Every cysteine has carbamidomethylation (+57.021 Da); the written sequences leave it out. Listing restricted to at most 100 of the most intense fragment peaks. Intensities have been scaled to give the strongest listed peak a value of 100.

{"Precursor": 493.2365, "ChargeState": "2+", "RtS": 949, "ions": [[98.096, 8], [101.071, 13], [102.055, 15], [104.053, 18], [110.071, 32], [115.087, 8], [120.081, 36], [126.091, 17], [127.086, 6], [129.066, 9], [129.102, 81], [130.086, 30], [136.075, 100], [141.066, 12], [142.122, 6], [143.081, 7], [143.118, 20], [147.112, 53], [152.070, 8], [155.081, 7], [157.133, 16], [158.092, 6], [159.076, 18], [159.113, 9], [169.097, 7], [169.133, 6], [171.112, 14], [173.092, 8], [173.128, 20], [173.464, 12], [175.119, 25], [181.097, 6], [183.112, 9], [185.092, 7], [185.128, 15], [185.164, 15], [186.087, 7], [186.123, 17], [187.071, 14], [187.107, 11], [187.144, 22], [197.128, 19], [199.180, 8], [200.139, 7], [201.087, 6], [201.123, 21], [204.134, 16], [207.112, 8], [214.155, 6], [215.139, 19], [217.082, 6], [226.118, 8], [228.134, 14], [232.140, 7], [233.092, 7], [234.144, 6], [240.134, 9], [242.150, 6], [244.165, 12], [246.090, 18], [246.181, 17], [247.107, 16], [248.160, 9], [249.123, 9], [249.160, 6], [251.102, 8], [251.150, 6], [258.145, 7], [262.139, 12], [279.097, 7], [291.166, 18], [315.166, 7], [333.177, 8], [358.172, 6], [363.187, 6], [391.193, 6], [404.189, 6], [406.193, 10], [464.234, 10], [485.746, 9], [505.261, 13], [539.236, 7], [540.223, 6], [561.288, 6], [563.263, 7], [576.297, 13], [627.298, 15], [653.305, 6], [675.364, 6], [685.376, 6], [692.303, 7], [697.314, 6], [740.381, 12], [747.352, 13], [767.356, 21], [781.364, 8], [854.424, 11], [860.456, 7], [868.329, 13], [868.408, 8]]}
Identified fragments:
  147.112 y1
  262.139 y2
  363.187 y3
  464.234 y4
  627.298 y5
  740.381 y6
  854.424 y7
  246.090 b2
  129.102 y1-H2O
  130.086 y1-NH3
  104.053 imm. M
  136.075 imm. Y
Possible sequences:
- MNIYTTDK: almost certain, 99%
PTMs: none; Calculated monoisotopic mass: 984.4586 Da; Precursor mass error: -0.2 ppm; Share of listed intensity explained: 28%; Bonds covered: 7 of 7; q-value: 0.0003; Observed mass: 984.458 Da

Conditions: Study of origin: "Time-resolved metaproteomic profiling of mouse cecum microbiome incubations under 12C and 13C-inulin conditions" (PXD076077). Digested with trypsin. Recorded with HCD fragmentation (instrument: Orbitrap Fusion).